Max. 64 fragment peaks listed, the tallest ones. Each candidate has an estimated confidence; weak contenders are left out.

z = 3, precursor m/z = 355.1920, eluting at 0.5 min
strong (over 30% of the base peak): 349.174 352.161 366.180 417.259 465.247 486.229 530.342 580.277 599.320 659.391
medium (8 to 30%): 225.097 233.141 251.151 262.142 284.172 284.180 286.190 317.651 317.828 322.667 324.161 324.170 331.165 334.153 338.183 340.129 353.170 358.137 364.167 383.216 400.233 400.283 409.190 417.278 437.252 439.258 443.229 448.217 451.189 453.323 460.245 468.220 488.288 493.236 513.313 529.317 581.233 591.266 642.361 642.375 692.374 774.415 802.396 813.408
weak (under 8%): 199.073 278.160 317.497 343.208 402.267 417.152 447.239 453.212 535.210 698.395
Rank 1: LHDVLHSDK - 0.99
Modified residues: none | Molecular formula: C46H74N14O15 | Monoisotopic mass: 1062.5458 Da | Error: +7.8 ppm | Explained intensity: 42% | Bond coverage: 7 of 8 | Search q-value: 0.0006 | From protein: Cyclin-dependent kinase 5 (CDK5, Q00535) | Residues: 66-74 | Taxon: Homo sapiens
Assigned peaks: 233.141 b2-H2O, 251.151 b2, 262.142 y2, 317.497 y8 3+, 331.165 y3-H2O, 338.183 a3, 340.129 int HSD, 349.174 y3, 352.161 int HDV, 366.180 b3, 437.252 a4, 447.239 b4-H2O, 453.212 int LHSD, 465.247 b4, 468.220 y4-H2O, 486.229 y4, 599.320 y5, 698.395 y6, 813.408 y7

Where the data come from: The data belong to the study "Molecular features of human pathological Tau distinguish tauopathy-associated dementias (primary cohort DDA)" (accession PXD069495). Material from Homo sapiens was analysed. Cortex homogenised, sarkosyl-insoluble fraction isolated by ultracentrifugation, FASP trypsin digestion with acrylamide alkylation, C18 desalting; nanoElute C18 90 min gradient on timsTOF Pro in DDA-PASEF mode. Sample conditions: material: cerebral cortex; clinical group: chronic traumatic encephalopathy; extract: sarkosyl-insoluble fraction. Digestion: trypsin. The measurements were made on timsTOF Pro.